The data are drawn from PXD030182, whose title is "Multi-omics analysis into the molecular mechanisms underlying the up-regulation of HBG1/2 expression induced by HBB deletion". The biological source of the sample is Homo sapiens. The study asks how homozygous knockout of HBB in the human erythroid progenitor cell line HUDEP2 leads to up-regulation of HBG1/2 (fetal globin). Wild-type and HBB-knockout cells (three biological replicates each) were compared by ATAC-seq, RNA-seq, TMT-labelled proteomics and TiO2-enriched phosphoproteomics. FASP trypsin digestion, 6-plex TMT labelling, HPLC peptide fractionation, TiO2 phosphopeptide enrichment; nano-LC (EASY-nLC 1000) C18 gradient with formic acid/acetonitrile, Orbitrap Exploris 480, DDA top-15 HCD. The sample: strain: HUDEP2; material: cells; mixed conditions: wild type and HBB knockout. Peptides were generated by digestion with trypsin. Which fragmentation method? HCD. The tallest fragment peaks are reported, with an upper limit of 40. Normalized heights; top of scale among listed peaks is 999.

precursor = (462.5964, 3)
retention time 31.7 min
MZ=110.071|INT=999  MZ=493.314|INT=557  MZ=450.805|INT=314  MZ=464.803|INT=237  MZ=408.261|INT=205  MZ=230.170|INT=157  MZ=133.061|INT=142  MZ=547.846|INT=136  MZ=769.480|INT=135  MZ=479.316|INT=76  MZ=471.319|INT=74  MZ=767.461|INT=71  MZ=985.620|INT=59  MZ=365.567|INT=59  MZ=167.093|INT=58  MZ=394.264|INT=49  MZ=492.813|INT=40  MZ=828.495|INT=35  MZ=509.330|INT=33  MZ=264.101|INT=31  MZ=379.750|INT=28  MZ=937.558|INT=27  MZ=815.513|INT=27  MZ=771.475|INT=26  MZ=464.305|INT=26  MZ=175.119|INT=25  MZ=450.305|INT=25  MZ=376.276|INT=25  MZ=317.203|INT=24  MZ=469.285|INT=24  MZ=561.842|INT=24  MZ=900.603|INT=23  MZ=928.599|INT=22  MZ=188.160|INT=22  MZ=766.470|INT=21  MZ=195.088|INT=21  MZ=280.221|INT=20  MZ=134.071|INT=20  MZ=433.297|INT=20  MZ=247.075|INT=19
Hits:
#1 (tmt)-K(tmt)NGGLGHMN (secure)
Modifications: a TMT 6/10/11-plex tag on the N-terminus and a TMT 6/10/11-plex tag on K1; Formula: C53[13C]8H102N16[15N]2O16S; Calculated mass: 1384.7651 Da; Precursor error: +1.6 ppm; Backbone bonds with an ion: 6 of 8; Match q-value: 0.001; Source protein: Thioredoxin-dependent peroxide reductase, mitochondrial (PRDX3, P30048); Peptide ends: one end was not made by the enzyme; Order taken from the database: K1-G3
Annotation:
- y1, 133.06
- y2, 264.10
- b3²⁺, 379.75
- b4, 815.51
- b4²⁺, 408.26
- b5, 928.60
- b5²⁺, 464.80
- b6, 985.62
- b6²⁺, 493.31
- b7²⁺, 561.84
- y2-NH3, 247.08
- a5, 900.60
- int. GH-CO, 167.09
- int. GH, 195.09
- H immonium, 110.07
- tag ion, 230.17